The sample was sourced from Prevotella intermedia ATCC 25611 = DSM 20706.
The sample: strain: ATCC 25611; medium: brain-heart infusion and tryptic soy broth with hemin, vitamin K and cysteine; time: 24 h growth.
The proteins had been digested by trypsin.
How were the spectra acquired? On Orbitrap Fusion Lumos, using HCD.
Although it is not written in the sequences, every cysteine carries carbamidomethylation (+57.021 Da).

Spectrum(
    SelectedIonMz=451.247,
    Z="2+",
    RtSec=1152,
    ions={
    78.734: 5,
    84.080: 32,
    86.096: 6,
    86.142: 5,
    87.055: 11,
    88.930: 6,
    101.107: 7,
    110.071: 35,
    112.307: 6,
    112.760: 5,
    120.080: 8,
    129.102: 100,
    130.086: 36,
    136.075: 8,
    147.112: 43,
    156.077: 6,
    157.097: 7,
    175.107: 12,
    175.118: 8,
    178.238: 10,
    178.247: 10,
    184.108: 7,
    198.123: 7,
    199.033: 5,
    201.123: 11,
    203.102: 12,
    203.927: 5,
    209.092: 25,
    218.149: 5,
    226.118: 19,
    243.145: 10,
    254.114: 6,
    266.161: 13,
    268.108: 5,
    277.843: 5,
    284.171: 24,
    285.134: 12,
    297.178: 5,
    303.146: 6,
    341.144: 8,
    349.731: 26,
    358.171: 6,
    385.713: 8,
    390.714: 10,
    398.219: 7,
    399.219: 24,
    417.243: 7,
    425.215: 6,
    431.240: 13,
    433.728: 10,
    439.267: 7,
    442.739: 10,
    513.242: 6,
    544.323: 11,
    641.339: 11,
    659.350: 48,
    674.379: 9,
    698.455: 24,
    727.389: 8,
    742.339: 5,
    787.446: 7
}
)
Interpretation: NKDIFHK, very strong
Calculated mass: 900.4818 Da
Bonds covered: 6 of 6
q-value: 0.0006
Observed mass: 900.479 Da
Residues whose order the peaks leave open: none
Labelled peaks:
y1 147.112
y2 284.171
y3 431.240
y4 544.323
y5 659.350
y6 787.446
b2 243.145
b3 358.171
y1-H2O 129.102
y1-NH3 130.086
y2-H2O 266.161
y5-H2O 641.339
y6-NH3++ 385.713
b2-NH3 226.118
b3-NH3 341.144
a1 87.055
internal-IFH 398.219
internal-DIFH 513.242
imm(K-NH3) 84.080
imm(L/I) 86.096
imm(K) 101.107
imm(H) 110.071
imm(F) 120.080